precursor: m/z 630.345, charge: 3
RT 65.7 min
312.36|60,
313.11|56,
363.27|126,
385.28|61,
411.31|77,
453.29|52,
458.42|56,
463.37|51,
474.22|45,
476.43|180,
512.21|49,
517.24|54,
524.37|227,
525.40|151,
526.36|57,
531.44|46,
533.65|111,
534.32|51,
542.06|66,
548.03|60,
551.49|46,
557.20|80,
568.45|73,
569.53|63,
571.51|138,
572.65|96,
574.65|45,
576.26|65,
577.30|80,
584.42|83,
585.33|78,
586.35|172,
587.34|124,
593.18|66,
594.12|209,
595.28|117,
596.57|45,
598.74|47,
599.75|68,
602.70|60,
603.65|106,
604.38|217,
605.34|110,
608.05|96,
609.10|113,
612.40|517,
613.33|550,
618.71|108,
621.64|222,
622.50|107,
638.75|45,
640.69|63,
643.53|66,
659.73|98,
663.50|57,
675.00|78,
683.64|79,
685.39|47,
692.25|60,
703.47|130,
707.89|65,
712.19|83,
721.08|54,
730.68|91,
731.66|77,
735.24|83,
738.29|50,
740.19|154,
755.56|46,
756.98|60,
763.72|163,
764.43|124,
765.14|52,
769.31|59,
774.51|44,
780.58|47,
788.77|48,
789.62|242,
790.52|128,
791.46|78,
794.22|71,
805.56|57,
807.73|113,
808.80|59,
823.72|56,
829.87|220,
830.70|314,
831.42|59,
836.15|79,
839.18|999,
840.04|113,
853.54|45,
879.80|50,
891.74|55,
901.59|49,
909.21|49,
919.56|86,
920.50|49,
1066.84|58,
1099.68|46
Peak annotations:
ion	m/z
y3+ +SEK	363.27
y4+ +L	476.43
y5+ +Q	604.38
y6+ +V	703.47
y7+ +S	790.52
y8+ +E	919.56
y13++	740.19
y14++ +V	789.62
y15++ +V	839.18
b3+ +IVV	312.36
b4+ +V	411.31
b5+ +I	524.37
b10+	1099.68
b11++ +S	594.12
b15++	807.73
y5-H2O+	586.35
b8-H2O+	805.56
y5+ 13C	605.34
y7+ 13C	791.46
y8+ 13C	920.50
Putative peptide: IVVVIDPSFESVQLSEK, probability 99%
Molecular formula: C86H141N19O28
Theoretical neutral mass: 1888.0193 Da
Backbone bonds with an ion: 11 of 16
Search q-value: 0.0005
Measured neutral mass: 1888.013 Da
Order taken from the database: I1-V2, D6-F9, E16-K17

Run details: Sample details: run type: fraction series; organism: Methanosaeta and Candidatus Velamenicoccus archaeovorus (enrichment culture); material: cells; medium: methanogenic medium with limonene as carbon source; fraction: gel slice 02. enzyme=trypsin. For these measurements the instrument was LTQ Orbitrap Velos and fragmentation was done by CID. Fragments were measured at unit resolution, so match them within 0.5 m/z.